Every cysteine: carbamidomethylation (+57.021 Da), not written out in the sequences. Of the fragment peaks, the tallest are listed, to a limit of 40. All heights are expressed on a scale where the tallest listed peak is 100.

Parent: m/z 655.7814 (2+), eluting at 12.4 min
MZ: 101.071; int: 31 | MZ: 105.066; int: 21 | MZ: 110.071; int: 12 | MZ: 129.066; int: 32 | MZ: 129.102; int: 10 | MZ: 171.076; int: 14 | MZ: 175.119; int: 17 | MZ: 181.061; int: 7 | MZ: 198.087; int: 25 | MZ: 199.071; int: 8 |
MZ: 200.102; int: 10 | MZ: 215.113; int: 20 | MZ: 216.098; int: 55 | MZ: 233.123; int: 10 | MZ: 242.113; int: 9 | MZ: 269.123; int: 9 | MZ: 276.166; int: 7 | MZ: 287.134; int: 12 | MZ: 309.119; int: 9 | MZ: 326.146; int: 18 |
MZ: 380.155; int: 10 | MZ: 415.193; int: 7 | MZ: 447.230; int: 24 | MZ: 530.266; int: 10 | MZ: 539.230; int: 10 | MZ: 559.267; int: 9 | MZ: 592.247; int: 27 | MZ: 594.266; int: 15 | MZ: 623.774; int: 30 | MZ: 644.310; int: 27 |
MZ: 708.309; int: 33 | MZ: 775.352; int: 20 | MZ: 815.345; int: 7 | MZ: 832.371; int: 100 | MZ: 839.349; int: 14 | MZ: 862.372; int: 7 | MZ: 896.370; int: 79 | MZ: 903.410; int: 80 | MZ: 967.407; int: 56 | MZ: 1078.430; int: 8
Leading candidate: GASQAGMNM[Oxidation]GNTR
Estimated probability: 99%
Precursor error: -1.6 ppm
Intensity explained: 77%
Species: Mytilus edulis
Residues whose order the peaks leave open: G1-A2, G10-N11
Matched peaks: 101.07 (a2+), 129.07 (b2+), 175.12 (y1+), 198.09 (b3-H2O+), 200.10 (internal QA), 216.10 (b3+), 269.12 (internal ASQ-H2O), 276.17 (y2+), 287.13 (internal ASQ), 326.15 (b4-H2O+), 415.19 (b5+), 447.23 (y4+), 530.27 (y5-CH4SO+), 539.23 (y10-H2O++), 594.27 (y5+), 644.31 (y6-CH4SO+), 708.31 (y6+), 775.35 (y7-CH4SO+), 832.37 (y8-CH4SO+), 839.35 (y7+), 896.37 (y8+), 903.41 (y9-CH4SO+), 967.41 (y9+), 1078.43 (y10-NH3+)

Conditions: The sample under study is from Mytilus edulis. The sample: material: digestive gland mitochondria; extract: phosphoprotein enrichment; treatment: hypoxia-reoxygenation (10 min anoxia, 15 min reoxygenation). Digestion enzyme: trypsin. The experiment used Q Exactive as its mass spectrometer.